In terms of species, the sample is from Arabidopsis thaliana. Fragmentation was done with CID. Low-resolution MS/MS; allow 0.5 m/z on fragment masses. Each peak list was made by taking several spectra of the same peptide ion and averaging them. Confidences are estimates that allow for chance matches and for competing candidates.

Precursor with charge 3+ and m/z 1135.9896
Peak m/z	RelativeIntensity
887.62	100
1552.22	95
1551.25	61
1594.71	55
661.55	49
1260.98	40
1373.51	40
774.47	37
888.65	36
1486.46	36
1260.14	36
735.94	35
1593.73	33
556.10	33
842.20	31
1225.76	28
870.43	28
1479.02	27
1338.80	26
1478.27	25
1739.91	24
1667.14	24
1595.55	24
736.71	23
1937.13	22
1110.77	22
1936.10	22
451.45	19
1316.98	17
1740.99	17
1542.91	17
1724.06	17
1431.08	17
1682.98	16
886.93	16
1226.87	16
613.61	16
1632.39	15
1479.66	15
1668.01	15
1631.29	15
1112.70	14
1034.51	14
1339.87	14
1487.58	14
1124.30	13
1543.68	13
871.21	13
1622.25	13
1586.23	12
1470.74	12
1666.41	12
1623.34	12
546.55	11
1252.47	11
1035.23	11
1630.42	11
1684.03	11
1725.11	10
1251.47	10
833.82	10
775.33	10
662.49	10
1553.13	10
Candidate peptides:
1. (+304.21)-LQDILPQIISQLGPDNMDNLK(+304.21)K(+304.21): 0.99
Mods: an iTRAQ 8-plex tag on the N-terminus, an iTRAQ 8-plex tag on K21 and an iTRAQ 8-plex tag on K22 | Monoisotopic mass: 3404.9469 Da | Share of listed intensity explained: 52% | Backbone bonds with an ion: 11 of 21 | Order not fixed by the main ion series: L1-Q2, P6-Q7, S10-L12, P14-D15, N16-D18, N19-K21
Fragment assignments:
ion	m/z
y1	451.45
y4	1110.77
y4²⁺	556.10
y7	1470.74
y7²⁺	735.94
y9	1682.98
y9²⁺	842.20
y10	1739.91
y13²⁺	1034.51
y17²⁺	1260.14
y18²⁺	1316.98
y19²⁺	1373.51
y20²⁺	1431.08
b4	774.47
b5	887.62
b7	1112.70
b9	1338.80
b12	1667.14
b13	1724.06
b15	1936.10
b21²⁺	1478.27
y5²⁺ or b8²⁺	613.61
b5-NH3 or y10²⁺	870.43
y5 or b8	1225.76
b4 isotope	775.33
b5 isotope	888.65
b9 isotope	1339.87
b12 isotope	1668.01
y9 isotope	1684.03
b13 isotope	1725.11
y10 isotope	1740.99
b15 isotope	1937.13